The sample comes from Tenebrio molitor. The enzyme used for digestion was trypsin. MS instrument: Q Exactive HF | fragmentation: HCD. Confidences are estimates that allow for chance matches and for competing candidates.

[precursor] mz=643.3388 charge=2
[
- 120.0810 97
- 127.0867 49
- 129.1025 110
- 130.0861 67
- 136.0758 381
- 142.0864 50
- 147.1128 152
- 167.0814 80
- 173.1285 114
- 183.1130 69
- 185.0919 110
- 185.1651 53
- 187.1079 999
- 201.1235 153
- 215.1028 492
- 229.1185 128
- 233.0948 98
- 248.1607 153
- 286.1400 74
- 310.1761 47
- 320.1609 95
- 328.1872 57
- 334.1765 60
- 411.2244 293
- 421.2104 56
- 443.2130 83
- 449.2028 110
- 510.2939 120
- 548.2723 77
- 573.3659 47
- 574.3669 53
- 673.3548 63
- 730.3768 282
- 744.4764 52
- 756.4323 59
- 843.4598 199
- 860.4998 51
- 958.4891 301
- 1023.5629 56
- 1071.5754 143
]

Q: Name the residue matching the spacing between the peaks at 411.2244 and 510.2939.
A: Observed 99.0695, residue mass 99.0684, matched to valine (V).

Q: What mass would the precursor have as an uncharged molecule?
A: 1284.663 Da, where the mass equals 2 times (m/z − 1.00728).

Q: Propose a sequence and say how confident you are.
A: DVIDLGYVYTK (confident)

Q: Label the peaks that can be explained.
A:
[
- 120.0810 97 ?
- 127.0867 49 ?
- 129.1025 110 y1-18
- 130.0861 67 y1-17
- 136.0758 381 immonium Y
- 142.0864 50 ?
- 147.1128 152 y1
- 167.0814 80 ?
- 173.1285 114 ?
- 183.1130 69 ?
- 185.0919 110 ?
- 185.1651 53 ?
- 187.1079 999 a2
- 201.1235 153 int ID-28
- 215.1028 492 b2
- 229.1185 128 int ID
- 233.0948 98 ?
- 248.1607 153 y2
- 286.1400 74 int DLG
- 310.1761 47 b3-18
- 320.1609 95 int GYV
- 328.1872 57 b3
- 334.1765 60 int LGY
- 411.2244 293 y3
- 421.2104 56 ?
- 443.2130 83 b4
- 449.2028 110 int DLGY
- 510.2939 120 y4
- 548.2723 77 ?
- 573.3659 47 ?
- 574.3669 53 ?
- 673.3548 63 y5
- 730.3768 282 y6
- 744.4764 52 ?
- 756.4323 59 ?
- 843.4598 199 y7
- 860.4998 51 ?
- 958.4891 301 y8
- 1023.5629 56 ?
- 1071.5754 143 y9
]

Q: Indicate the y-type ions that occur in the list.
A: y1, y2, y3, y4, y5, y6, y7, y8 and y9.

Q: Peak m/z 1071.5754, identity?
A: Peak at m/z 1071.5754, assigned y9: the last 9 residues (IDLGYVYTK), charge 1+.

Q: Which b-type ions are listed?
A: b2, b3 and b4.